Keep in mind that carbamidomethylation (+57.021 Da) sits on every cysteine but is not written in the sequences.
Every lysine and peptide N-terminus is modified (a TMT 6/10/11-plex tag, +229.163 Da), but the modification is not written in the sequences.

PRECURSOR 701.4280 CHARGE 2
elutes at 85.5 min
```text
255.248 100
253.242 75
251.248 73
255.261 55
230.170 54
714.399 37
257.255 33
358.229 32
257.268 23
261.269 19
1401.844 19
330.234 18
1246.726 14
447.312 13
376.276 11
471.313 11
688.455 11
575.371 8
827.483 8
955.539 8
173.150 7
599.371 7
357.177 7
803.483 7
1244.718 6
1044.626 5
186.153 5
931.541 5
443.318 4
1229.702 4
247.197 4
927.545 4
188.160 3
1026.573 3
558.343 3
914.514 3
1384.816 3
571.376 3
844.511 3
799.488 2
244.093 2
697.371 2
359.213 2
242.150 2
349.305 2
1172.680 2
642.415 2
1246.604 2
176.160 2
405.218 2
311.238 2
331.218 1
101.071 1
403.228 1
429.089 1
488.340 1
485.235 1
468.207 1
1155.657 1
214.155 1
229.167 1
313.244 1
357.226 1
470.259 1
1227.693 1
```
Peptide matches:
1. QLQDLQAK, probability 0.99
Modifications: only the fixed ones
Mass error: +1.5 ppm
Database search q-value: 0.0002
Source protein: Medium-chain acyl-CoA ligase ACSF2, mitochondrial (A0A3Q2E2I4)
Protein positions: 241-248
Observed mass: 1400.841 Da
Order not shown by the fragments: none
Peak labels: y1 (376.276), y2 (447.312), y3 (575.371), y4 (688.455), y5 (803.483), y6 (931.541), y7 (1044.626), b1 (358.229), b2 (471.313), b3 (599.371), b4 (714.399), b5 (827.483), b6 (955.539), b7 (1026.573), y3-NH3 (558.343), y6-NH3 (914.514), b4-NH3 (697.371), a1 (330.234), a2 (443.318), a3 (571.376), a5 (799.488), a6 (927.545), p (1401.844), internal-LQD (357.177), internal-LQDL (470.259), internal-QDLQ (485.235), Imm-Q (101.071), cleaved tag (230.170)

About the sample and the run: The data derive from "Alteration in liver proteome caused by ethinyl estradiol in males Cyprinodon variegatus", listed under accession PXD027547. Taxon: Cyprinodon variegatus. Sample details: run type: fraction series; material: liver; sex: male; TMT mix: 5 ethinyl estradiol 100 ng/L pools and 5 solvent control (DMSO) pools; time: 7 days exposure. The proteins had been digested by trypsin. Acquisition instrument: LTQ Orbitrap Elite.